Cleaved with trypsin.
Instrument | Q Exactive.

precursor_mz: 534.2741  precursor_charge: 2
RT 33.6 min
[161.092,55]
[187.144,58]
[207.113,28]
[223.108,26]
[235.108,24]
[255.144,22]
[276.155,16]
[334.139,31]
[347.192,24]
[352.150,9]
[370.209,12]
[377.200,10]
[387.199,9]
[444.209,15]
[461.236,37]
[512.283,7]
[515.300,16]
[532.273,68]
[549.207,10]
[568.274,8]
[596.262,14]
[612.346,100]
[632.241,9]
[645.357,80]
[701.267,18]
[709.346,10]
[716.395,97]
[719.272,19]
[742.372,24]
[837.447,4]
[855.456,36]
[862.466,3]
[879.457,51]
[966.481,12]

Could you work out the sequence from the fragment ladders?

Neutral mass 1066.534 Da (precursor m/z 534.2741, 2+).

y ions, from the C-terminus, starting at water plus a proton (19.018):
y2 276.155: +257.137 = possibly E + K, or R + T
y3 347.192: +71.037 = A
y4 461.236: +114.044 = N
y5 532.273: +71.037 = A
y6 645.357: +113.084 = L/I
y7 716.395: +71.038 = A
y8 879.457: +163.062 = Y
y9 966.481: +87.024 = S
Spacing between the final y ion and MH+: 101.06 = T

Together the steps give TSYALANA<gap 257.137>, with each open stretch written as its mass. L stands for leucine or isoleucine, which have the same mass.

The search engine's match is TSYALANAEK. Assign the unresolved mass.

The gap of 257.137 is EK, calculated 257.138.
The peptide's calculated mass is 1066.529 Da.

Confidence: secure, 99%
Identified fragments:
a2: 161.092
int YA-CO: 207.113
int YA: 235.108
y2: 276.155
b3-H2O: 334.139
y3: 347.192
b3: 352.150
int ALAN: 370.209
y4-NH3: 444.209
y4: 461.236
y5: 532.273
y6: 645.357
y7: 716.395
y8: 879.457
y9: 966.481